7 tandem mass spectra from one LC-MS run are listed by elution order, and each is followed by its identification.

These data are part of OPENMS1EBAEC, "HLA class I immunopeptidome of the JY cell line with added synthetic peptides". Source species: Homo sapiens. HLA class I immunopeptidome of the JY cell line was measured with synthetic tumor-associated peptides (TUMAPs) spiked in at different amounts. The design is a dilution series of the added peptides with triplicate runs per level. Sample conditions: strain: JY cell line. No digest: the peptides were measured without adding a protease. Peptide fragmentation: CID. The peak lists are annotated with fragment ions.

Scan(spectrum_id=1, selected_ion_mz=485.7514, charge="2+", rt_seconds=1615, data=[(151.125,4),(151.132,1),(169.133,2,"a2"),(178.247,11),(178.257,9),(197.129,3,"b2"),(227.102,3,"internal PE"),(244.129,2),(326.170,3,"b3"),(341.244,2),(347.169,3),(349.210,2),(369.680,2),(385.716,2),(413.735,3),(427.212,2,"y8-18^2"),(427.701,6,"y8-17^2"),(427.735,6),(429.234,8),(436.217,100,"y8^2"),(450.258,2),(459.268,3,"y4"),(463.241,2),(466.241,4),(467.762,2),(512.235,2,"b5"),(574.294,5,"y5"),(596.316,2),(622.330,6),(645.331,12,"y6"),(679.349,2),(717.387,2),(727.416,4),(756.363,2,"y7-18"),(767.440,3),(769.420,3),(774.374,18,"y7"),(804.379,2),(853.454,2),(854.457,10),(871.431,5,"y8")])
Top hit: VPEADRNGL (prob. 99%)

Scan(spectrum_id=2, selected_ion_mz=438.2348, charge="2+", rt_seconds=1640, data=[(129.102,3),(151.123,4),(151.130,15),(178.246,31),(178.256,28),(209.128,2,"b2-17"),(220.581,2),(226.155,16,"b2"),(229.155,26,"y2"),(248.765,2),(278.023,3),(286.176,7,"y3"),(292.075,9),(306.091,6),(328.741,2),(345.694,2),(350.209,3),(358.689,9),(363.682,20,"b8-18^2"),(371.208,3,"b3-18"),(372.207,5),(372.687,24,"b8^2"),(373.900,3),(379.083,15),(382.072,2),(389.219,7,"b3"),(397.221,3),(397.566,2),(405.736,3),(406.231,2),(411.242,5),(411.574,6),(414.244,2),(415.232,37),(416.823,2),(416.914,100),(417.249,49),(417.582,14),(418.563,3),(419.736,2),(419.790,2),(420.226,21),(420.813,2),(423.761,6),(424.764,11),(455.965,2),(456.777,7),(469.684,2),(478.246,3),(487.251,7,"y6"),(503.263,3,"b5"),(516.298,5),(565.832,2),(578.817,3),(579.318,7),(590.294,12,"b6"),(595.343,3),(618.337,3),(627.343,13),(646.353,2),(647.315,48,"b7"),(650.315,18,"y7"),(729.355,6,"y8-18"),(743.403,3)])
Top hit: KPYGGSGPL (prob. 99%)

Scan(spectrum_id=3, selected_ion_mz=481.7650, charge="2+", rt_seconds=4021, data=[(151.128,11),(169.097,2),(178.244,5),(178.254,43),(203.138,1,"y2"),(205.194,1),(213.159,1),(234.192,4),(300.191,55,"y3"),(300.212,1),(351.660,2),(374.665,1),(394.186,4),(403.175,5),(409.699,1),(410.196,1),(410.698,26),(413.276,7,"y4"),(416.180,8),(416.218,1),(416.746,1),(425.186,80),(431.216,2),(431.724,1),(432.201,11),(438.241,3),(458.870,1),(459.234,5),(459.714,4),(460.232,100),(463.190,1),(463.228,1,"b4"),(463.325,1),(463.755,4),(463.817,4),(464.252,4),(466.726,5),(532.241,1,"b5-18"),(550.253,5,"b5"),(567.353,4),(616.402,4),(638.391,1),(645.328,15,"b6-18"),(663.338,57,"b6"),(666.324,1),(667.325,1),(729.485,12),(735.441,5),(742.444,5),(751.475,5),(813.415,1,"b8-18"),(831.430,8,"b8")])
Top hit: TLM[+15.9949]TSLPAL (prob. 99%)

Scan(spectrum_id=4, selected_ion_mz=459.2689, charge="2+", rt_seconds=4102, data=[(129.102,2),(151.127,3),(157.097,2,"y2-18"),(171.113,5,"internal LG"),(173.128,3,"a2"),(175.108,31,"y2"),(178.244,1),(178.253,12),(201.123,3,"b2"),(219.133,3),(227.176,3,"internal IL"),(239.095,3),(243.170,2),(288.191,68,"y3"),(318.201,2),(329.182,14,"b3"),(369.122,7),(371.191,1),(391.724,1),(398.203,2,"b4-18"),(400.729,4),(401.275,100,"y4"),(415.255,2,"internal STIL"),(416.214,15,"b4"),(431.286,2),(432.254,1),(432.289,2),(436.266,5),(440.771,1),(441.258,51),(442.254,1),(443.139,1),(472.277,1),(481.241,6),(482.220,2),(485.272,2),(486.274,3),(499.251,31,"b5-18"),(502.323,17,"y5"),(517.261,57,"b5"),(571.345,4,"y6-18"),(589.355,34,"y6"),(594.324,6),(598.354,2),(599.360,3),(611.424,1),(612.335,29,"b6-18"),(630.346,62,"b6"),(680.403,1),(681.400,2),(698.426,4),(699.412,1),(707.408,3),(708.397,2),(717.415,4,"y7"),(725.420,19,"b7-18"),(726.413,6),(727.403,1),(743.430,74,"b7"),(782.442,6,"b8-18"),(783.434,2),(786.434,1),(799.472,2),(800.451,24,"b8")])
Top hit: SLQSTILGV (prob. 99%)

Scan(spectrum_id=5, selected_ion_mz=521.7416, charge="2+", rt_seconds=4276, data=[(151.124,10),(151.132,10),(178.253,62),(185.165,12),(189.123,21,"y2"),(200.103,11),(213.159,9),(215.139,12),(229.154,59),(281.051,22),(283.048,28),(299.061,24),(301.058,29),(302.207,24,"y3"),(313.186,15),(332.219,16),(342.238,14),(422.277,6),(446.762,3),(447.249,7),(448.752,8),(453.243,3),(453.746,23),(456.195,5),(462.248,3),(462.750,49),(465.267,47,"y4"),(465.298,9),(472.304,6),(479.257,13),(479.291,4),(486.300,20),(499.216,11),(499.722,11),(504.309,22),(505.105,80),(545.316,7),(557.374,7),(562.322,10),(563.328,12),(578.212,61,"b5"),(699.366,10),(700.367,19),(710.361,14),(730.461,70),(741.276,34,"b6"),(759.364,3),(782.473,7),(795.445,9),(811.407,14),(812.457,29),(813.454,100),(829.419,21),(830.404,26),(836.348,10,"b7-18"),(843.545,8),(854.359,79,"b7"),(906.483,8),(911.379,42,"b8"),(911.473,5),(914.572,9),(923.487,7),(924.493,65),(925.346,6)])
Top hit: SLM[+15.9949]DDYLGL (prob. 99%)

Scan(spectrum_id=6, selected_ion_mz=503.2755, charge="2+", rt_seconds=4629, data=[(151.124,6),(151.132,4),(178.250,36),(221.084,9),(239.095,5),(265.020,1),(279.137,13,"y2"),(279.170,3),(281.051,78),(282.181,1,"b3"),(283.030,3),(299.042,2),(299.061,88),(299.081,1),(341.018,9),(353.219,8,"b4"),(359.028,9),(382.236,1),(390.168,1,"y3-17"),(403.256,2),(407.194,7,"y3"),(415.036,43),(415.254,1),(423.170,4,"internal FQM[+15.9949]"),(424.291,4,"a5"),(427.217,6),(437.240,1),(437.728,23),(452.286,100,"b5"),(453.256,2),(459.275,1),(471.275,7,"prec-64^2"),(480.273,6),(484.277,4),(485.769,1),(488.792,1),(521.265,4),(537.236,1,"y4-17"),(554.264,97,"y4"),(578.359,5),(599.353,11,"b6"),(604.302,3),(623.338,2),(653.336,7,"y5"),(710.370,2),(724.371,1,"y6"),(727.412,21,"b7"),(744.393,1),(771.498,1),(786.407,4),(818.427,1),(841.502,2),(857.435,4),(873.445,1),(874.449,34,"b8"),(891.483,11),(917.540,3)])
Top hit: APLAVFQM[+15.9949]L (prob. 99%)

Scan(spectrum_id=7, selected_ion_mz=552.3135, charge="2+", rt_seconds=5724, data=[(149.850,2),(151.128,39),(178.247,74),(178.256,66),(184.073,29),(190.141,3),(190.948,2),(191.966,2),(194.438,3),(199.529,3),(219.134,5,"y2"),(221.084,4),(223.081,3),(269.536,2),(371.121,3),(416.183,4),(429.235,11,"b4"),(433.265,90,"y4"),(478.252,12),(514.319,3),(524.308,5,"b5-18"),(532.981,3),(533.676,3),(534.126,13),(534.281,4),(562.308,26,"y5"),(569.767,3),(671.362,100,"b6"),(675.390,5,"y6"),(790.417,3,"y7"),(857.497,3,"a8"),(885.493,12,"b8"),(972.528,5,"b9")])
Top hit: SLLDLETLSL (prob. 99%)